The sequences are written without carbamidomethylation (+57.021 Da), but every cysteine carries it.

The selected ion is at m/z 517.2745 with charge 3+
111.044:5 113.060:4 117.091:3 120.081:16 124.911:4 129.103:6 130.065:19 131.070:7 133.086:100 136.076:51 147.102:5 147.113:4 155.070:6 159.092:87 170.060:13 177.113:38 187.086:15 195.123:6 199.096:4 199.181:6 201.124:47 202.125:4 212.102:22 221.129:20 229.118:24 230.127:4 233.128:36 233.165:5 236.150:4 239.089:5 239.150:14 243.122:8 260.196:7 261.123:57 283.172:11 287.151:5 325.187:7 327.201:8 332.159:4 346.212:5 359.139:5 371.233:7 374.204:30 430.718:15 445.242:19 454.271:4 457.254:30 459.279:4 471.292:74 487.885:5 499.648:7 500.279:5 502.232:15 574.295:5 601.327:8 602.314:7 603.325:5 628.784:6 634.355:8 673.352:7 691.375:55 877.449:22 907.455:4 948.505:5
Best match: VEPYIAWGYPNLK
Confidence in the match: 0.99
Other candidates: none found
Mods: none
Molecular formula: C76H108N16O19
Calculated monoisotopic mass: 1548.7977 Da
Precursor error: +2.6 ppm
Intensity explained: 57%
Backbone bonds with an ion: 8 of 12
Species: Homo sapiens
Measured neutral mass: 1548.802 Da
Interpreted peaks:
| m/z | ion |
|---|---|
| 129.103 | y1-H2O |
| 136.076 | Imm-Y |
| 147.113 | y1 |
| 159.092 | Imm-W |
| 201.124 | a2 |
| 202.125 | a2 13C |
| 212.102 | int(PN) |
| 229.118 | b2 |
| 233.128 | int(PY-CO) |
| 236.150 | y4^2 |
| 260.196 | y2 |
| 261.123 | int(PY) |
| 325.187 | int(PNL) |
| 374.204 | int(PYI) |
| 430.718 | y7-NH3^2 |
| 445.242 | int(PYIA) |
| 454.271 | y4-NH3 |
| 471.292 | y4 |
| 602.314 | b5 |
| 634.355 | y5 |
| 673.352 | b6 |
| 691.375 | y6 |
| 877.449 | y7 |
| 948.505 | y8 |

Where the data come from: Species of origin: Homo sapiens. Peptides were fragmented with HCD.